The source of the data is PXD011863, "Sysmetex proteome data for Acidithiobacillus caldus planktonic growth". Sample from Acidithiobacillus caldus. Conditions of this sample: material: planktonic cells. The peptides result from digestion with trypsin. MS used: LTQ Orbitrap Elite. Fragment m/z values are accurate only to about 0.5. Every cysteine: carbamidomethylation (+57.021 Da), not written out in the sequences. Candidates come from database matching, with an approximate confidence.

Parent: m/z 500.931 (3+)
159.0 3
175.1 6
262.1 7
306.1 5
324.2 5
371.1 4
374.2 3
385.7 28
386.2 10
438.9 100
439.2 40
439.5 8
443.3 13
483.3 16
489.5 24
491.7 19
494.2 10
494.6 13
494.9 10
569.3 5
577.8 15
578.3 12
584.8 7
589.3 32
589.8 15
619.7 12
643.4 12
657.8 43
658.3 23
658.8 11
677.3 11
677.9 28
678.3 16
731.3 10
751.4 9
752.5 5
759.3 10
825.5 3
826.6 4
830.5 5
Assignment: SVHYEDVLRSPAK
How sure: high
Close rivals: -
PTMs: none
From protein: Uncharacterized protein (BAE27_01580, A0A1E7YQL0)
Residues: 268-280
Protein's organism: Acidithiobacillus caldus
Neutral mass: 1499.771 Da
Residues the ladder does not order: S1-V2, Y4-E5, L8-A12
Peak annotations:
159.0 3 a2
175.1 6 unknown
262.1 7 unknown
306.1 5 b3-H2O
324.2 5 b3
371.1 4 unknown
374.2 3 unknown
385.7 28 y7²⁺
386.2 10 unknown
438.9 100 y11³⁺
439.2 40 unknown
439.5 8 unknown
443.3 13 y8²⁺
483.3 16 unknown
489.5 24 unknown
491.7 19 unknown
494.2 10 unknown
494.6 13 unknown
494.9 10 precursor-H2O³⁺
569.3 5 unknown
577.8 15 unknown
578.3 12 unknown
584.8 7 b10-H2O²⁺
589.3 32 y10²⁺
589.8 15 unknown
619.7 12 unknown
643.4 12 unknown
657.8 43 y11²⁺
658.3 23 unknown
658.8 11 unknown
677.3 11 unknown
677.9 28 b12²⁺
678.3 16 unknown
731.3 10 b6
751.4 9 unknown
752.5 5 unknown
759.3 10 unknown
825.5 3 unknown
826.6 4 unknown
830.5 5 b7